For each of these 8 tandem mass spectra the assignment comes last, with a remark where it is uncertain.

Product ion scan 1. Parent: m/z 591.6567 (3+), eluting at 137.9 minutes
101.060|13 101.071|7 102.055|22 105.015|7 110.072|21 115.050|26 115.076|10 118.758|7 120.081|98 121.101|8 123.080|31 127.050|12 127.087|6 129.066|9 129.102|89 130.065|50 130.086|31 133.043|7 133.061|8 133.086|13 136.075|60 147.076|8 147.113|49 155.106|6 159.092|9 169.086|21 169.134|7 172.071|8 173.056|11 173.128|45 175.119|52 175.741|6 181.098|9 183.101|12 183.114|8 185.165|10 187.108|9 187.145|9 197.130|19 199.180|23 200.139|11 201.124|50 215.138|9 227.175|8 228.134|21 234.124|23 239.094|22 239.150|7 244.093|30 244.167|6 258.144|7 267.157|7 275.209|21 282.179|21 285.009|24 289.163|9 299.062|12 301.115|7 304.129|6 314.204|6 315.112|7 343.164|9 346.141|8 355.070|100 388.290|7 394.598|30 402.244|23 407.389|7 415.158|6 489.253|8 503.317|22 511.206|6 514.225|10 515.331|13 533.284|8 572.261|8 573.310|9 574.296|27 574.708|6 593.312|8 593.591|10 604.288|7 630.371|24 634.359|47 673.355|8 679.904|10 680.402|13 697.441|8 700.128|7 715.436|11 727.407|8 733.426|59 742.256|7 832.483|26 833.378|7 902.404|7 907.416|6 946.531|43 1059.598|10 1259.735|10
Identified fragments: 147.113 y1 | 275.209 y2 | 388.290 y3 | 503.317 y4 | 634.359 y5 | 733.426 y6 | 832.483 y7 | 946.531 y8 | 1259.735 y11 | 630.371 y11^2 | 679.904 y12^2 | 115.050 b2 | 172.071 b3 | 415.158 b5 | 514.225 b6 | 129.102 y1-H2O | 130.086 y1-NH3 | 301.115 int. GN[+0.9840]Q | 314.204 int. SLL | 346.141 int. VMD | 101.071 immonium Q | 680.402 y12^2 isotope
Best hit: GGGN[+0.9840]QVSLLNVVMDLKK [0.65]; GGGNQ[+0.9840]VSLLNVVMDLKK [0.30]
The doubt is over which residue is modified.

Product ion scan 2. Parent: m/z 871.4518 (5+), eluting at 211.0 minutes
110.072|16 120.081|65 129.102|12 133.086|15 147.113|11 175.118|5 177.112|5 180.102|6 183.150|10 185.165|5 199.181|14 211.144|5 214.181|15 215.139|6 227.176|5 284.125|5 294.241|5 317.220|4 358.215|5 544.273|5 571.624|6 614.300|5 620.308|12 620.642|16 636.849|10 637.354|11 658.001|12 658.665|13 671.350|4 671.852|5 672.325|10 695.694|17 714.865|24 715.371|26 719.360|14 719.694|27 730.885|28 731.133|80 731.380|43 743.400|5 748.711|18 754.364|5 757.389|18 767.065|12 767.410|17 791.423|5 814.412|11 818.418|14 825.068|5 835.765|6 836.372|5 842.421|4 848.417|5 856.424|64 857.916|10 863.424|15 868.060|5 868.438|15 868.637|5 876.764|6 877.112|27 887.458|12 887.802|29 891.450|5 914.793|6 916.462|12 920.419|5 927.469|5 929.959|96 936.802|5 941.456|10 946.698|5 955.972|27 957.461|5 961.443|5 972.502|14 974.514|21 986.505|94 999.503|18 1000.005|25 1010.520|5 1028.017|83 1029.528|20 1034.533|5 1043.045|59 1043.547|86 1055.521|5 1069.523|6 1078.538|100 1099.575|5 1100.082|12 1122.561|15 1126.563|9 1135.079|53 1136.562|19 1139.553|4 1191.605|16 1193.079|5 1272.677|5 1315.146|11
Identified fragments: 147.113 y1 | 317.220 y3 | 1272.677 y10 | 636.849 y10^2 | 927.469 y15^2 | 955.972 y16^2 | 999.503 y17^2 | 1028.017 y18^2 | 1078.538 y19^2 | 719.360 y19^3 | 1135.079 y20^2 | 1191.605 y21^2 | 671.350 b12^2 | 714.865 b13^2 | 856.424 b16^2 | 929.959 b17^2 | 620.308 b17^3 | 986.505 b18^2 | 658.001 b18^3 | 1043.045 b19^2 | 695.694 b19^3 | 1099.575 b20^2 | 767.065 b21^3 | 129.102 y1-H2O | 1069.523 y19-H2O^2 | 1126.563 y20-NH3^2 | 972.502 b9-NH3 | 1034.533 b19-NH3^2 | 868.060 parent-NH3^5 | 199.181 int. LL-CO | 215.139 int. LT | 227.176 int. LL | 284.125 int. PGE | 544.273 int. PGEFL | 110.072 immonium H | 120.081 immonium F | 620.642 b17^3 isotope | 637.354 y10^2 isotope | 671.852 b12^2 isotope | 715.371 b13^2 isotope | 719.694 y19^3 isotope | 1000.005 y17^2 isotope | 1043.547 b19^2 isotope | 1100.082 b20^2 isotope
Best hit: GRVYAELTVSHQSPGEFLLITGSGSELHDLRWIEEEAVK [0.90]
PTMs: none
Elemental formula: C194H302N52O62
Calculated mass: 4352.2077 Da
Residues whose order the peaks leave open: G1-Q12, P14-E16, S25-D29, L30-E36, A37-V38

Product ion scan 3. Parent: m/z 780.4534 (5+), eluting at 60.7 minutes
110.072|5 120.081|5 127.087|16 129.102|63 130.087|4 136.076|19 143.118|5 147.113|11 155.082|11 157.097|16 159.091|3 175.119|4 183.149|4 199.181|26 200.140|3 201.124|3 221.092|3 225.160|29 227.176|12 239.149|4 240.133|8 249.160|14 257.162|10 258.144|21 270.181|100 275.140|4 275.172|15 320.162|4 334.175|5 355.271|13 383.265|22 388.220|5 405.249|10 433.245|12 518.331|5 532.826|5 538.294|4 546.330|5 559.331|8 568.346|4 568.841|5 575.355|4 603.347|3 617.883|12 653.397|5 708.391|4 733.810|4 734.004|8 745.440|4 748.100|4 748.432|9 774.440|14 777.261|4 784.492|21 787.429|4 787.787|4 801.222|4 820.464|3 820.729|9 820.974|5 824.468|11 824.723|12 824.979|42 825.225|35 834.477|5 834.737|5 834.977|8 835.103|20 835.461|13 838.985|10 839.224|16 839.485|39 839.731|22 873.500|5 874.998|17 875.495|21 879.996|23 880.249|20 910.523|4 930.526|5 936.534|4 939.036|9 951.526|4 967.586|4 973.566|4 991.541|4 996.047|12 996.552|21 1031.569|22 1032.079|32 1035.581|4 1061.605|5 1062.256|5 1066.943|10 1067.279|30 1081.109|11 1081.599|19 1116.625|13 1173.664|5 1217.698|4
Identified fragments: 147.113 y1 | 275.172 y2 | 774.440 y7 | 873.500 y8 | 745.440 y13^2 | 824.468 y15^2 | 874.998 y16^2 | 939.036 y17^2 | 996.047 y18^2 | 1031.569 y19^2 | 1081.109 y20^2 | 1116.625 y21^2 | 1066.943 y31^3 | 157.097 b2 | 270.181 b3 | 383.265 b4 | 546.330 b5 | 603.347 b6 | 130.087 y1-NH3 | 257.162 y2-H2O | 258.144 y2-NH3 | 930.526 y17-NH3^2 | 129.102 a2 | 355.271 a4 | 518.331 a5 | 575.355 a6 | 320.162 int. ATF | 334.175 int. LYG | 388.220 int. TGKT | 433.245 int. ATFL | 120.081 immonium F | 136.076 immonium Y | 875.495 y16^2 isotope | 996.552 y18^2 isotope | 1032.079 y19^2 isotope | 1067.279 y31^3 isotope
Best hit: GVILYGPPGTGKTLLAKAVANQTSATFLRVVGSELIQK [0.90]
PTMs: none
Elemental formula: C177H297N47O51
Calculated mass: 3897.2092 Da
Residues whose order the peaks leave open: G1-V2, P8-K17, S24-A25, T26-V30, G32-I36

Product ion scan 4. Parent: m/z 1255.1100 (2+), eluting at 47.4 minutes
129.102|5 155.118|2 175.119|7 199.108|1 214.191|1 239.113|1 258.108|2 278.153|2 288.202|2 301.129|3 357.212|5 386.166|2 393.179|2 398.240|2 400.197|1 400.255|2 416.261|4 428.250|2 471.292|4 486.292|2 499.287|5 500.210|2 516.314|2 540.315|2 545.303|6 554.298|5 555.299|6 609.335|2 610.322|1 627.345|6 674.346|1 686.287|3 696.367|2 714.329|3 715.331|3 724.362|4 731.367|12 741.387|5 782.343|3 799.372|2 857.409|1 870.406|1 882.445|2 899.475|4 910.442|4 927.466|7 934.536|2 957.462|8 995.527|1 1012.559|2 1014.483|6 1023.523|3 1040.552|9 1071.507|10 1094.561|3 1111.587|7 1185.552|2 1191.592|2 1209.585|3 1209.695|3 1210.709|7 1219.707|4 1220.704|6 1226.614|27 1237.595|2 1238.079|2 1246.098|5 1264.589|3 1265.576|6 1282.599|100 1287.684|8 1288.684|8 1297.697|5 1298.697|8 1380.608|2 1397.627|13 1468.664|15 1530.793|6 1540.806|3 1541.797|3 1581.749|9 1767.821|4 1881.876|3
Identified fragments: 175.119 y1 | 288.202 y2 | 416.261 y3 | 545.303 y4 | 674.346 y5 | 731.367 y6 | 957.462 y8 | 1014.483 y9 | 1071.507 y10 | 1185.552 y11 | 1282.599 y12 | 1397.627 y13 | 1468.664 y14 | 1581.749 y15 | 1767.821 y16 | 1881.876 y17 | 357.212 b3 | 428.250 b4 | 499.287 b5 | 627.345 b6 | 741.387 b7 | 927.466 b8 | 1040.552 b9 | 1111.587 b10 | 1226.614 b11 | 1264.589 y12-H2O | 1265.576 y12-NH3 | 1380.608 y13-NH3 | 609.335 b6-H2O | 610.322 b6-NH3 | 724.362 b7-NH3 | 910.442 b8-NH3 | 1023.523 b9-NH3 | 1094.561 b10-NH3 | 1209.585 b11-NH3 | 214.191 a2 | 400.255 a4 | 471.292 a5 | 899.475 a8 | 1012.559 a9 | 1246.098 parent-NH3^2 | 258.108 int. EQ | 301.129 int. NW | 386.166 int. DAAQ
Best hit: KIDAAQNWLADPNGGPEGEEQIR isolated at M+1 [0.90]
PTMs: none
Elemental formula: C107H166N32O38
Calculated mass: 2507.2041 Da
Residues whose order the peaks leave open: K1-D3, P16-E17

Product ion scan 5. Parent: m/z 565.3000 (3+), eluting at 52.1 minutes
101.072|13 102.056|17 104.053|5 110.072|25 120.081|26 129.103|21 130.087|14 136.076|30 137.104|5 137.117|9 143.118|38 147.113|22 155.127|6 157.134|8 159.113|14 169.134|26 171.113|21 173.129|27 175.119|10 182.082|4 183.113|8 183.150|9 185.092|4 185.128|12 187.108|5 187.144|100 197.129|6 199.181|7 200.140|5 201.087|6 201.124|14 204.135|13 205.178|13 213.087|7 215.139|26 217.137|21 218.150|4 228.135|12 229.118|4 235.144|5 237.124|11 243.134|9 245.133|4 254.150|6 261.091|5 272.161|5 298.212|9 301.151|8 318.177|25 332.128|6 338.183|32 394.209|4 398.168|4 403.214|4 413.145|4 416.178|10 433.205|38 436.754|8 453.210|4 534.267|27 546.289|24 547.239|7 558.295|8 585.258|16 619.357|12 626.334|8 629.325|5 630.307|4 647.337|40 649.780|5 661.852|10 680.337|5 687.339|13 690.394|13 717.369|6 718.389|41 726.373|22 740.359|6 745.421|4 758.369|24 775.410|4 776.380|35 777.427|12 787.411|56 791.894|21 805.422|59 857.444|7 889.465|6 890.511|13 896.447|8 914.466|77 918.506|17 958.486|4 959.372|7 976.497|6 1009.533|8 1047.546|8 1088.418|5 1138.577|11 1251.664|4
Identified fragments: 147.113 y1 | 204.135 y2 | 318.177 y3 | 433.205 y4 | 546.289 y5 | 647.337 y6 | 776.380 y7 | 889.465 y8 | 976.497 y9 | 534.267 b4 | 718.389 b6 | 805.422 b7 | 403.214 b7^2 | 918.506 b8 | 1047.546 b9 | 129.103 y1-H2O | 130.087 y1-NH3 | 187.108 y2-NH3 | 301.151 y3-NH3 | 416.178 y4-NH3 | 629.325 y6-H2O | 630.307 y6-NH3 | 758.369 y7-H2O | 958.486 y9-H2O | 787.411 b7-H2O | 394.209 b7-H2O^2 | 690.394 a6 | 777.427 a7 | 890.511 a8 | 254.150 int. LAS-H2O | 272.161 int. LAS | 102.056 immonium E | 136.076 immonium Y
Best hit: DRVYLASLETLDNGK [0.99]
PTMs: none
Elemental formula: C73H120N20O26
Calculated mass: 1692.8683 Da
Residues whose order the peaks leave open: D1-Y4, L5-A6

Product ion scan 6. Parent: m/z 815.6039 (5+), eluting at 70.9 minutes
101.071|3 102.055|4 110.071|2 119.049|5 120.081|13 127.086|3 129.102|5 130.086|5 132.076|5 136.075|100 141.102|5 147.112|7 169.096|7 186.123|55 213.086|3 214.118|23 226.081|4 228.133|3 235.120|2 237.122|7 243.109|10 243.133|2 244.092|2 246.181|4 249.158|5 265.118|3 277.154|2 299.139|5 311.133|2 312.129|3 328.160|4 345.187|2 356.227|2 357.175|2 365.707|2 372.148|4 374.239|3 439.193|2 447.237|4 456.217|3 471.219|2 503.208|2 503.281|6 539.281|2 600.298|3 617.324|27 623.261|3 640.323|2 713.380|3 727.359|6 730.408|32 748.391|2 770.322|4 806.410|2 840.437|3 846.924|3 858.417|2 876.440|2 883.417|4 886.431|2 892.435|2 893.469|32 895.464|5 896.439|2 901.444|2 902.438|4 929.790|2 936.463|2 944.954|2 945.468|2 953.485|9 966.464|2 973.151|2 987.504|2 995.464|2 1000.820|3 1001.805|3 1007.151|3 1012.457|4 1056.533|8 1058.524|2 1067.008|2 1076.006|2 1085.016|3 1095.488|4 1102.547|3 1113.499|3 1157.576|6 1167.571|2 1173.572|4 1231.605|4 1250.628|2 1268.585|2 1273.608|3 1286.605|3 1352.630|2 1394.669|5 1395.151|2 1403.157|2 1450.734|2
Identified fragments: 147.112 y1 | 246.181 y2 | 374.239 y3 | 503.281 y4 | 617.324 y5 | 730.408 y6 | 365.707 y6^2 | 893.469 y7 | 447.237 y7^2 | 1056.533 y8 | 1157.576 y9 | 1085.016 y17^2 | 214.118 b2 | 328.160 b3 | 456.217 b4 | 953.485 b18^2 | 892.435 b24^3 | 129.102 y1-H2O | 130.086 y1-NH3 | 356.227 y3-H2O | 600.298 y5-NH3 | 713.380 y6-NH3 | 876.440 y7-NH3 | 1076.006 y17-H2O^2 | 311.133 b3-NH3 | 439.193 b4-NH3 | 186.123 a2 | 213.086 int. DP | 226.081 int. NE-H2O | 228.133 int. LN | 235.120 int. PH | 237.122 int. TY-CO | 243.109 int. NQ | 243.133 int. LE | 244.092 int. NE | 249.158 int. YL-CO | 265.118 int. TY | 277.154 int. YL | 357.175 int. LNE | 372.148 int. NEQ | 471.219 int. NEQV | 623.261 int. PHLC[+57.0215]D | 770.322 int. PHLC[+57.0215]DF | 101.071 immonium Q | 102.055 immonium E | 110.071 immonium H | 120.081 immonium F | 136.075 immonium Y
Best hit: NVNQSLLELHALASDKGDPHLC[+57.0215]DFLETYYLNEQVK [0.90]
PTMs: carbamidomethylation on C22
Elemental formula: C180H277N47O59S
Calculated mass: 4072.9840 Da
Residues whose order the peaks leave open: N1-V2, S5-D18, P19-F24, L25-E26

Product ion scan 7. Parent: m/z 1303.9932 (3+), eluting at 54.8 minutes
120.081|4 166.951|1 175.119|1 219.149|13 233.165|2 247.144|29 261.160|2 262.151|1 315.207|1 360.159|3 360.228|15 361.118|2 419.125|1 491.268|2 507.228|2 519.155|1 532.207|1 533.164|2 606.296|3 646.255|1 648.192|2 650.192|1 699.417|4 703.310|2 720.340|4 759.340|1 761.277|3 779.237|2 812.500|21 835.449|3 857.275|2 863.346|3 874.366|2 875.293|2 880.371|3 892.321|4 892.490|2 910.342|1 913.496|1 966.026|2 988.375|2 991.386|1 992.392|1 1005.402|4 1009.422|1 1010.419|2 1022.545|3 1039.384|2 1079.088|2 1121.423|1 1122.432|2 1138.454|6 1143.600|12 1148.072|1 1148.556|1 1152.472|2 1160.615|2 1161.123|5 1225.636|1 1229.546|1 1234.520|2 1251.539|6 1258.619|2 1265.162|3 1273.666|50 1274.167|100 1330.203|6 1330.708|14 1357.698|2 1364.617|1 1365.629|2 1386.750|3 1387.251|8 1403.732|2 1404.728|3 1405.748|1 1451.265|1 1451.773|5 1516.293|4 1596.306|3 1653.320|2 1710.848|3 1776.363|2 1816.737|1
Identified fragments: 175.119 y1 | 262.151 y2 | 699.417 y6 | 812.500 y7 | 1143.600 y10 | 1258.619 y11 | 1357.698 y12 | 835.449 y15^2 | 1022.545 y18^2 | 1079.088 y19^2 | 1160.615 y20^2 | 1273.666 y22^2 | 1330.203 y23^2 | 1386.750 y24^2 | 1451.265 y25^2 | 247.144 b2 | 360.228 b3 | 491.268 b4 | 606.296 b5 | 720.340 b6 | 880.371 b7 | 1009.422 b8 | 1138.454 b9 | 1251.539 b10 | 1364.617 b11 | 1265.162 y22-NH3^2 | 703.310 b6-NH3 | 863.346 b7-NH3 | 992.392 b8-NH3 | 1121.423 b9-NH3 | 1234.520 b10-NH3 | 219.149 a2 | 233.165 int. FI-CO | 261.160 int. FI | 360.159 int. IMD | 361.118 int. MDN | 419.125 int. C[+57.0215]EE | 507.228 int. FIMD | 532.207 int. C[+57.0215]EEL | 533.164 int. NC[+57.0215]EE | 120.081 immonium F | 1122.432 b9-NH3 isotope | 1161.123 y20^2 isotope | 1274.167 y22^2 isotope | 1330.708 y23^2 isotope | 1387.251 y24^2 isotope
Best hit: VFIMDNC[+57.0215]EELIPEYLNFIRGVVDSEDLPLNISR [0.99]
PTMs: carbamidomethylation on C7
Elemental formula: C174H273N43O55S2
Calculated mass: 3908.9329 Da
Residues whose order the peaks leave open: V1-F2, P12-E13, N16-I18, R19-V21, S24-D26, P28-I31

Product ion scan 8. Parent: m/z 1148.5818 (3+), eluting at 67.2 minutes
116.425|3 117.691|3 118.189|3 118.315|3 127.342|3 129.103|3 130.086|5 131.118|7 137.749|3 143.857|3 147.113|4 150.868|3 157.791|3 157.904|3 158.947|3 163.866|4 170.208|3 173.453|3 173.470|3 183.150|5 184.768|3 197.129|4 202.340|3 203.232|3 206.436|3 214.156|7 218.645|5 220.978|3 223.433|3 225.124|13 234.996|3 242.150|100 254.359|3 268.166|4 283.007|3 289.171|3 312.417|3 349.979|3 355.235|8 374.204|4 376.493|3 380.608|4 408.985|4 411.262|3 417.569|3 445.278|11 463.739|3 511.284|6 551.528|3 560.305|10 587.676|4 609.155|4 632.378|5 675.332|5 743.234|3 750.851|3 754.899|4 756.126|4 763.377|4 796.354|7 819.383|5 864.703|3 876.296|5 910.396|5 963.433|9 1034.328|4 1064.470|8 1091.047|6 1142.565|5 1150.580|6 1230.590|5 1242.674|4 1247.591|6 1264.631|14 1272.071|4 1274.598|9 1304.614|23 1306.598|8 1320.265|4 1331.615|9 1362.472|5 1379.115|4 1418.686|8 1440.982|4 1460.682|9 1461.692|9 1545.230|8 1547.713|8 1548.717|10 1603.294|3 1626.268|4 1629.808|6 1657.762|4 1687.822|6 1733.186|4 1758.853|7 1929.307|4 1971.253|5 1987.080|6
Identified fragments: 147.113 y1 | 445.278 y4 | 560.305 y5 | 675.332 y6 | 819.383 y8 | 963.433 y10 | 1247.591 y14 | 1304.614 y15 | 1460.682 y17 | 1547.713 y18 | 242.150 b2 | 355.235 b3 | 511.284 b9^2 | 1150.580 b10 | 1264.631 b11 | 1418.686 b13 | 129.103 y1-H2O | 130.086 y1-NH3 | 225.124 b2-NH3 | 214.156 a2 | 1142.565 parent-NH3^3 | 268.166 int. GPL | 1461.692 y17 isotope | 1548.717 y18 isotope
Best hit: IQIPNDSRPENPGPLGPISGVGGGGLGSGSDDNALK isolated at M+1 [0.90]
PTMs: none
Elemental formula: C145H236N44O53
Calculated mass: 3441.7124 Da
Residues whose order the peaks leave open: I1-Q2, P4-P9, P12-G13, P14-I18, G20-V21, G23-L26, G27-S28, G29-S30, N33-L35

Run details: Sample organism: Homo sapiens. Digestion was done with trypsin. Fragmentation: HCD.